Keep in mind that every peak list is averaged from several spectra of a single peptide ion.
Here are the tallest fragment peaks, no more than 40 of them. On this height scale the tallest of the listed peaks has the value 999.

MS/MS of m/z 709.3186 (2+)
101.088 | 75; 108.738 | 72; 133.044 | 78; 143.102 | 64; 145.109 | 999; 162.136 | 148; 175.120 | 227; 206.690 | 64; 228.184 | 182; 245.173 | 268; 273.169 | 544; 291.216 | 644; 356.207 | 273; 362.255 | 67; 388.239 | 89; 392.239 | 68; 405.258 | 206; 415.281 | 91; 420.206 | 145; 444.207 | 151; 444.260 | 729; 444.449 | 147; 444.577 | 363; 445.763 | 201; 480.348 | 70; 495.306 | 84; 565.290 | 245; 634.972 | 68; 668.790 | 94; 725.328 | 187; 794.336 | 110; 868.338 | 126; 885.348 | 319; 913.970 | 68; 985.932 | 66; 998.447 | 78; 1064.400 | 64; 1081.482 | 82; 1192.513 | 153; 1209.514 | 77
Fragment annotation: [(291.216, "y1 +K(itraq4)"), (405.258, "y2 +N"), (565.290, "y3 +C(cam)"), (725.328, "y4 +C(cam)"), (885.348, "y5 +C(cam)"), (998.447, "y6 +I"), (273.169, "b1 +(itraq4)-Q"), (420.206, "b2 +M(ox)"), (388.239, "y2-NH3"), (868.338, "y5-NH3"), (1081.482, "y7-CH4SO"), (356.207, "b2-CH4SO"), (245.173, "a1"), (133.044, "immonium C(cam)"), (145.109, "intact tag")]
Peptide: (itraq4)-QM(ox)IC(cam)C(cam)C(cam)NK(itraq4)
Match confidence: 99%
Modifications: an iTRAQ 4-plex tag on the N-terminus, oxidation on M2, carbamidomethylation on C4, carbamidomethylation on C5, carbamidomethylation on C6 and an iTRAQ 4-plex tag on K8 | Molecular formula: C49[13C]6H96N16[15N]2O17S4 | Calculated mass: 1416.6226 Da | Explained intensity: 55% | Bonds covered: 7 of 7 | Stretches of unproven order: none

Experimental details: Organism of origin: Arabidopsis thaliana. Fragment ions were generated by HCD.